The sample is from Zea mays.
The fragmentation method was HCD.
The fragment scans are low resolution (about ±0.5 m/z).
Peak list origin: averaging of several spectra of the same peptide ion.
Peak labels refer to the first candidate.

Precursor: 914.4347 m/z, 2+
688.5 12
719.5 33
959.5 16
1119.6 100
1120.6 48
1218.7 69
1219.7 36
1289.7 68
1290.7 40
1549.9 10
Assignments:
y6 719.5
y10 1119.6
y10 isotope 1120.6
y11 1218.7
y11 isotope 1219.7
y12 1289.7
y12 isotope 1290.7
y14 1549.9
Best hit: DYPYAVDGLDMWAAIK
P(correct): 90%
Mods: none | Matched intensity: 93% | Backbone bonds with an ion: 5 of 15 | Residues the ladder does not order: D1-Y2, P3-Y4, D7-D10, M11-K16